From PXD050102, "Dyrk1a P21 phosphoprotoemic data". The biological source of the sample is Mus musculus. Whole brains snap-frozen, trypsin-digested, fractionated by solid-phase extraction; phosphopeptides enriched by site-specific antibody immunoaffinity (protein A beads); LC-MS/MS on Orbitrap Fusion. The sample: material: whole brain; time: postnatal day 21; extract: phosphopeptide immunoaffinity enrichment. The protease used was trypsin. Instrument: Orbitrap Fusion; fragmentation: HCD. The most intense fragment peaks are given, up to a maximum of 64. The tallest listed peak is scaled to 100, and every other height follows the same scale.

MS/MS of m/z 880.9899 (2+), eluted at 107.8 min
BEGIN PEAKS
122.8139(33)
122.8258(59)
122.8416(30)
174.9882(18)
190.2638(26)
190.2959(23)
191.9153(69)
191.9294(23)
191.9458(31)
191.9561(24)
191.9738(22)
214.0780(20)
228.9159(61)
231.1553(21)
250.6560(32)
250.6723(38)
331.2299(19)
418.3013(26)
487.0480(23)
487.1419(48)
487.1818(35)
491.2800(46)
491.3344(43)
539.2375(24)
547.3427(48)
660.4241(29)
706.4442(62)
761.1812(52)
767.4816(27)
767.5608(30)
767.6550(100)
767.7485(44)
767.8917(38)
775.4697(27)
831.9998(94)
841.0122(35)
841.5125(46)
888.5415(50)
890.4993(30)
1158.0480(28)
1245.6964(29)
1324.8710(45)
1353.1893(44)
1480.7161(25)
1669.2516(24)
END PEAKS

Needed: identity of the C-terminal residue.
Residue: lysine (K).

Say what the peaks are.
y4: 706.4442
b1 +[+304.2071]-I: 418.3013
b2 +E: 547.3427
b3 +I: 660.4241
b5 +LD: 888.5415
y5-H3PO4: 775.4697
y6-H3PO4: 890.4993
y9-H3PO4: 1245.6964
precursor-H3PO4++: 831.9998

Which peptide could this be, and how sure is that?
[+304.2071]-IEILDS[+79.9663]PASK[+304.2071] (confidence 0.99)

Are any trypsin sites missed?
No.

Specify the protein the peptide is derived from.
NOP protein chaperone 1 (Nopchap1, Q9CX66), residues 172 to 181.

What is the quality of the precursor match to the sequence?
Taking 880.9882 as the calculated m/z, the error equals +1.9 ppm.

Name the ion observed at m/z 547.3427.
m/z 547.3427, ion b2, the first 2 residues (IE), charge 1+.